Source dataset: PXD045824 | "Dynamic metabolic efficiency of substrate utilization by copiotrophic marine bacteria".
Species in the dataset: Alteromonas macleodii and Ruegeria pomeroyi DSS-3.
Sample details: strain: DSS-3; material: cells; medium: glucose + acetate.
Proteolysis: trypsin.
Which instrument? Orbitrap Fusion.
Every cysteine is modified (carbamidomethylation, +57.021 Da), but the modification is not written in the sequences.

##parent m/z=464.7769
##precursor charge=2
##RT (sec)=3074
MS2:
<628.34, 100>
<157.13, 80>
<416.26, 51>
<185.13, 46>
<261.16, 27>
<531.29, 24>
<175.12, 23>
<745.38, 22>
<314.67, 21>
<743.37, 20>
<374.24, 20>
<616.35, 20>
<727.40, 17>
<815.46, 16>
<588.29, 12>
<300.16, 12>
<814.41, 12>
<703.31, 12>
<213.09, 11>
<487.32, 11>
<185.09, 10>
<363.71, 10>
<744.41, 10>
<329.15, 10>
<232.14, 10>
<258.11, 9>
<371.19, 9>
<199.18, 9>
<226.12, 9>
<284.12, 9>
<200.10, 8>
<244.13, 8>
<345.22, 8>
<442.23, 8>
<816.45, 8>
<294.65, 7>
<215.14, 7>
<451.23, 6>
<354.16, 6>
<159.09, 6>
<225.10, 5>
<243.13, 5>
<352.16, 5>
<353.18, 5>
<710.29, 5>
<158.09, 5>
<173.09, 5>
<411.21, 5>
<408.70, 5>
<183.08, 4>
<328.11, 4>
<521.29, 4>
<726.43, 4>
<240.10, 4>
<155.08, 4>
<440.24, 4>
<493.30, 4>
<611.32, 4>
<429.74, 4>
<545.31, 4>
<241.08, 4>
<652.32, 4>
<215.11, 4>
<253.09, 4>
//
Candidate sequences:
* LAQEILNK, confident
Mods: none | Calculated monoisotopic mass: 927.5389 Da | Precursor mass error: +0.3 ppm | Intensity explained: 32% | Cleavages seen: 5 of 7 | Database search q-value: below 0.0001 | Measured neutral mass: 927.539 Da | Order not shown by the fragments: Q3-E4, N7-K8
What each peak is: 157.13 a2, 185.13 b2, 261.16 y2, 374.24 y3, 727.40 y6-NH3, 815.46 y7, 487.32 y4, 363.71 y6-H2O(2+), 329.15 internal-AQE, 371.19 internal-QEI, 244.13 y2-NH3, 442.23 b4, 353.18 internal-QEI-H2O